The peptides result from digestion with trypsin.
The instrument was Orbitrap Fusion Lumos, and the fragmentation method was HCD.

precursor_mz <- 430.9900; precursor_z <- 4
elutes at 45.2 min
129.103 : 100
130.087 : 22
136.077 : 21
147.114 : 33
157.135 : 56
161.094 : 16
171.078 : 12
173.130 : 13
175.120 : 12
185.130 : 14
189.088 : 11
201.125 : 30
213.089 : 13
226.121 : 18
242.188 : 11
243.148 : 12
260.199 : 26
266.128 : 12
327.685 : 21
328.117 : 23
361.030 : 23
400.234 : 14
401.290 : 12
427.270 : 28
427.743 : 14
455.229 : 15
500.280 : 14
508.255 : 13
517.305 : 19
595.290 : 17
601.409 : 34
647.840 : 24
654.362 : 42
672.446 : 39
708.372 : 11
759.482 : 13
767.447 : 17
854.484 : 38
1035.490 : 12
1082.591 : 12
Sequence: ALKNPDDLSLHQELK (prob. 99%)
Elemental formula: C75H125N21O25; Precursor error: +8.9 ppm; Share of listed intensity explained: 70%; Backbone bonds with an ion: 9 of 14; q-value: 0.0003; Precursor neutral mass: 1719.931 Da
Assigned peaks:
129.103 : 100 (y(1)-H2O)
130.087 : 22 (y(1)-NH3)
136.077 : 21 (?)
147.114 : 33 (y(1))
157.135 : 56 (a(2))
161.094 : 16 (?)
171.078 : 12 (?)
173.130 : 13 (internal LS-CO)
175.120 : 12 (?)
185.130 : 14 (b(2))
189.088 : 11 (?)
201.125 : 30 (internal LS)
213.089 : 13 (internal PD)
226.121 : 18 (?)
242.188 : 11 (y(2)-H2O)
243.148 : 12 (internal KN)
260.199 : 26 (y(2))
266.128 : 12 (internal HQ)
327.685 : 21 (y(5)²⁺)
328.117 : 23 (internal PDD)
361.030 : 23 (?)
400.234 : 14 (?)
401.290 : 12 (?)
427.270 : 28 (b(4))
427.743 : 14 (y(7)²⁺)
455.229 : 15 (internal KNPD)
500.280 : 14 (y(4)-NH3)
508.255 : 13 (internal LHQE)
517.305 : 19 (y(4))
595.290 : 17 (?)
601.409 : 34 (?)
647.840 : 24 (y(11)²⁺)
654.362 : 42 (y(5))
672.446 : 39 (?)
708.372 : 11 (?)
759.482 : 13 (?)
767.447 : 17 (y(6))
854.484 : 38 (y(7))
1035.490 : 12 (?)
1082.591 : 12 (y(9))
Apparently also in the isolation window: TSASIILR, 2+, precursor 430.77. Ions: y(1) (175.120), b(2) (189.088), y(3) (401.290), y(5) (601.409), y(6) (672.446), y(7) (759.482)